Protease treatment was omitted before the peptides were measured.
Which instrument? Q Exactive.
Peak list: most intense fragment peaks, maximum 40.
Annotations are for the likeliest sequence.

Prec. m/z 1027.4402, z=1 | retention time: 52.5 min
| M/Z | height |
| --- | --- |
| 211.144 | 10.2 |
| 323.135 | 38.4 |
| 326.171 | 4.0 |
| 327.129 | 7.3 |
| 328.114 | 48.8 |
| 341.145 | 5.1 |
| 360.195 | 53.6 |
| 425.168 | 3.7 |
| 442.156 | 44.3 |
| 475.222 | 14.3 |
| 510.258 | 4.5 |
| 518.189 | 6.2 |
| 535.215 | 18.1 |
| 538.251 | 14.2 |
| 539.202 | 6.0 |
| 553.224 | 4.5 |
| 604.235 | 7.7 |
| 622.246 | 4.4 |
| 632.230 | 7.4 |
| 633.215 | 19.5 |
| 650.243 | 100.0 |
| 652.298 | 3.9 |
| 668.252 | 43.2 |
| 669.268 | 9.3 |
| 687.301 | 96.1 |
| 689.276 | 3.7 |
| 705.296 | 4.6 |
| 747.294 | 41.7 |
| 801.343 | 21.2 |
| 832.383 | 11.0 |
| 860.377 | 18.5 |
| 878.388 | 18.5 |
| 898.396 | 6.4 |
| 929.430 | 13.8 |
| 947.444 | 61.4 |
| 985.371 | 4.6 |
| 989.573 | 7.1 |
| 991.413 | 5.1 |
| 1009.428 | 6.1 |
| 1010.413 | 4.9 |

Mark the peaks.
650.24: b6-H2O
687.30: y6
360.20: y3
328.11: internal PDD
442.16: internal NPDD
668.25: b6
747.29: b7-H2O
801.34: y7
860.38: b8-H2O
878.39: b8
535.22: b5-H2O
475.22: y4
538.25: internal PDDPL
211.14: internal PL
327.13: internal NPD
898.40: y8
1009.43: parent-H2O
341.15: b3
1010.41: parent-NH3
553.22: b5
326.17: internal DPL
425.17: internal PDDP

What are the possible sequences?
EPNPDDPLM, probability 99%

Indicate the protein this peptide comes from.
Ubiquitin-conjugating enzyme E2 T (UBE2T, Q9NPD8), residues 117 to 125.

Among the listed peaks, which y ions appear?
y3, y4, y6, y7 and y8.

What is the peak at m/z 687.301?
The signal at m/z 687.301 corresponds to y6, namely the last 6 residues (PDDPLM), charge 1+.